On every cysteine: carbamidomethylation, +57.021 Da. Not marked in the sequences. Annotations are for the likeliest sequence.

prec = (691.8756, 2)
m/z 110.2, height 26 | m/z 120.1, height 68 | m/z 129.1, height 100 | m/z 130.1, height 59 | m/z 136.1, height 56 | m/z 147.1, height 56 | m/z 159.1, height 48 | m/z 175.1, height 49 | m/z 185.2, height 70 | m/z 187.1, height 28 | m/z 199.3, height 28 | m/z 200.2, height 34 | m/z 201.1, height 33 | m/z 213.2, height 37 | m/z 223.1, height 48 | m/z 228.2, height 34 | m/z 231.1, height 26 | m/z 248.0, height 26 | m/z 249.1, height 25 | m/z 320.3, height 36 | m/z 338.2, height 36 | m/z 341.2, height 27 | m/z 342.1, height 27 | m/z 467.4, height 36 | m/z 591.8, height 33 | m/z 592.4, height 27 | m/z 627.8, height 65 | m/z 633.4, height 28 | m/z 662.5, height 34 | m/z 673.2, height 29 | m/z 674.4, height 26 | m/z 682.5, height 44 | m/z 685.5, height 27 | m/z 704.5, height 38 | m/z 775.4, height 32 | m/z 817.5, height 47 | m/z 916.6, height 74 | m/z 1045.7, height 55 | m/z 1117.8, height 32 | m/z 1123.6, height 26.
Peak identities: y1 at 175.1 | y5 at 633.4 | y6 at 704.5 | y7 at 817.5 | y8 at 916.6 | y9 at 1045.7 | y10++ at 591.8 | b3 at 338.2 | b3-H2O at 320.3 | H immonium at 110.2 | F immonium at 120.1
Proposed sequence: SIHEVIAFPVDR 99%
Modifications: none
Formula: C63H99N17O18
Monoisotopic mass: 1381.7354 Da
Error: +0.9 ppm
Explained intensity: 30%
Cleavages seen: 7 of 11
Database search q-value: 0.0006
Observed mass: 1381.737 Da

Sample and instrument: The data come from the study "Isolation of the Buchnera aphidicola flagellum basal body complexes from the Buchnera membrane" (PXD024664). The sample under study is from Buchnera aphidicola str. APS (Acyrthosiphon pisum). Experimental condition: strain: APS (symbiont of Acyrthosiphon pisum); material: Buchnera cells isolated from pea aphids; host: Acyrthosiphon pisum line LSR1, 4th instar. Proteolytic enzyme: trypsin. Instrument = Orbitrap Fusion. MS2 resolution: low (0.5 m/z tolerance).